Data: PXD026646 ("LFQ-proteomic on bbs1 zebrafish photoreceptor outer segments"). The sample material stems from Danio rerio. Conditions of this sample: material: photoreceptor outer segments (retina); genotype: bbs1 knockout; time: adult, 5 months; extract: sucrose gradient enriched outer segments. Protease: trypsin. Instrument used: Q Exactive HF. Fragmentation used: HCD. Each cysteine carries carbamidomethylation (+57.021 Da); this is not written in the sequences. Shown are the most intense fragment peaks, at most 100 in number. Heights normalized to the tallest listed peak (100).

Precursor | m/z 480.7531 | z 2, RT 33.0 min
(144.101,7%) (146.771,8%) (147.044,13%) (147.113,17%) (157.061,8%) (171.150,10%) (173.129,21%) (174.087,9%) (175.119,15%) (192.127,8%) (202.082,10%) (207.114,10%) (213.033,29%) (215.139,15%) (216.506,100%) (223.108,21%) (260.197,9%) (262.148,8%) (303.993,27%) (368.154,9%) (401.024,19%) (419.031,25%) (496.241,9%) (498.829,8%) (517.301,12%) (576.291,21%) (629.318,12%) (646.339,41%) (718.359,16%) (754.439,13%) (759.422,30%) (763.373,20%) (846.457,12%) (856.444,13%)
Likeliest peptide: NSLEEQLK, 99%
Modified residues: none; Share of listed intensity explained: 25%; Backbone bonds with an ion: 6 of 7; Protein: Rab GTPase-binding effector protein 1 isoform 1 (rabep1, A0AB13A9T3); Residues: 769-776; Observed mass: 959.492 Da; Order not shown by the fragments: E5-Q6
Ion assignments:
mz,ion
147.113,y1
174.087,a2
202.082,b2
260.197,y2
517.301,y4
629.318,y5-NH3
646.339,y5
759.422,y6
846.457,y7